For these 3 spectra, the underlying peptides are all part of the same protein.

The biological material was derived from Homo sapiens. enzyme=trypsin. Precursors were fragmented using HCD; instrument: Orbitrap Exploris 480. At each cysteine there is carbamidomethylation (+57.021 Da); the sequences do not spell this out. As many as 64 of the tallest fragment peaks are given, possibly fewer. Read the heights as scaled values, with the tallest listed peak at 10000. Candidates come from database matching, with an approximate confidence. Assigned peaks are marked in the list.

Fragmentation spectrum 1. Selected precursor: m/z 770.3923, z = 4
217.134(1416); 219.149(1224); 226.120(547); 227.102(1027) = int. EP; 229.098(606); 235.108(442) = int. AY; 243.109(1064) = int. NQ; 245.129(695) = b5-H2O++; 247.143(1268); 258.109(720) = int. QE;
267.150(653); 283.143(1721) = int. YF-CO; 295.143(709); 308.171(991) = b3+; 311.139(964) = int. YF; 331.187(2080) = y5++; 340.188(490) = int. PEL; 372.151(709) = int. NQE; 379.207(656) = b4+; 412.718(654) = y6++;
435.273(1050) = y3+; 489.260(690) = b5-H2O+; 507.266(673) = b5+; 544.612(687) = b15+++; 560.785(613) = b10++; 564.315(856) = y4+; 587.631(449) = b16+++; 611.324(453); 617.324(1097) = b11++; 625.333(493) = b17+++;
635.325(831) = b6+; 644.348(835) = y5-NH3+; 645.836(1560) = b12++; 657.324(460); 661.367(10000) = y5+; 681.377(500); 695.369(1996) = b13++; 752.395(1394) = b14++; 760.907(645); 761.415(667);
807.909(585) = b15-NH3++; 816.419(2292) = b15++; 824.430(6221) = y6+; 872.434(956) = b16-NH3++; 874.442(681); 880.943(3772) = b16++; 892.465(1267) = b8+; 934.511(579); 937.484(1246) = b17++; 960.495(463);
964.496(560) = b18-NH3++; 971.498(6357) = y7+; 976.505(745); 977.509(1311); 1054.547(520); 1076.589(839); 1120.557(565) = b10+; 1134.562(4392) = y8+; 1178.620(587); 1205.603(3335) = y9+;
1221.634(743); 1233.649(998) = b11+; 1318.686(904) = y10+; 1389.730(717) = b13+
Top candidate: GIHAQQKEPMIGVNQELAYFYPELFR
ID confidence: 99%
Alternative assignments: none close

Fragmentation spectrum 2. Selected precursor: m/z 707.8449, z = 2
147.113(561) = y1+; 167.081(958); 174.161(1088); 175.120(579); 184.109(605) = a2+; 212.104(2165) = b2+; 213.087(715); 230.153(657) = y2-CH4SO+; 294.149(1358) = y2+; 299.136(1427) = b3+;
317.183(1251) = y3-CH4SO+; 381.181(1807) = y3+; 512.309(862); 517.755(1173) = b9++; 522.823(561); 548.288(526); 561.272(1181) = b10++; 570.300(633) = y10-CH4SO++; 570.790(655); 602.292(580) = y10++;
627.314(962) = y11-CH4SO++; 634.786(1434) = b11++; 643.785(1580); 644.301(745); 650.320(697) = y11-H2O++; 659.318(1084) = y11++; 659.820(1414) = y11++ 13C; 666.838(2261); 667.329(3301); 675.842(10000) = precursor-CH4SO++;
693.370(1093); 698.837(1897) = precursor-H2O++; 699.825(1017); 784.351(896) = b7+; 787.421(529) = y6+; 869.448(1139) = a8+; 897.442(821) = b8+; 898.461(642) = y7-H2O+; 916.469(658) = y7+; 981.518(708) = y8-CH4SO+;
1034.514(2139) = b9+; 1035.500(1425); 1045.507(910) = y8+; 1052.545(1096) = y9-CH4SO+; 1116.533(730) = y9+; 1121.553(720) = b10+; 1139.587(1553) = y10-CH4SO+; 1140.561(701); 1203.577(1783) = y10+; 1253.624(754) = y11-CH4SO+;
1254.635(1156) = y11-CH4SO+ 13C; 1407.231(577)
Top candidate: PNSAEERLHSM[+15.9949]K
ID confidence: 99%
Alternative assignments: none close

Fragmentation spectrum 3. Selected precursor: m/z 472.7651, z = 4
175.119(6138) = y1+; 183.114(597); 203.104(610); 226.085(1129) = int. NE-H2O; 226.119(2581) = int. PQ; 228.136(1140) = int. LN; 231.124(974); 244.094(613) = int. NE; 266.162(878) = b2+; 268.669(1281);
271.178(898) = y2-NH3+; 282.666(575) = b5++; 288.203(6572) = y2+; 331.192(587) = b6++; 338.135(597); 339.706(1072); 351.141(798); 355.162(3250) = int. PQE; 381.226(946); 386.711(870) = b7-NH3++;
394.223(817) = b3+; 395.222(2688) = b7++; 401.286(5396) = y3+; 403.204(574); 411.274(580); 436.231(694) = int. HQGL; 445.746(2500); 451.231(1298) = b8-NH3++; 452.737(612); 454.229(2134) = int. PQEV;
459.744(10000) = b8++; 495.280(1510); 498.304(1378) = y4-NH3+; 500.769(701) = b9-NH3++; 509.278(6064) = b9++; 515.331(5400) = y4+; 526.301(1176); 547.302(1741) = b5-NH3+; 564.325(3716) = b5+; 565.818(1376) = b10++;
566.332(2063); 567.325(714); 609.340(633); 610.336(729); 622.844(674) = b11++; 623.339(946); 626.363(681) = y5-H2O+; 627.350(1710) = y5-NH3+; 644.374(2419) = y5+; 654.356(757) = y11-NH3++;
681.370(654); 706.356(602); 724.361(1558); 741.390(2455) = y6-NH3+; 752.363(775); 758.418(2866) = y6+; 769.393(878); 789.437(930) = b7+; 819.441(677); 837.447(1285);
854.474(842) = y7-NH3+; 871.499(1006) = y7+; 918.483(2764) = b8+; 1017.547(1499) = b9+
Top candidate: KHQGLPQEVLNENLLR
ID confidence: 99%
Alternative assignments: none close

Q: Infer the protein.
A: Alpha-S1-casein (CSN1S1, P02662, Bos taurus).

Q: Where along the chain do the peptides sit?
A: KHQGLPQEVLNENLLR (22-37), PNSAEERLHSMK (128-139), GIHAQQKEPMIGVNQELAYFYPELFR (141-166).

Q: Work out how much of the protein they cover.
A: The protein has 214 residues and they cover 54 of them (25%).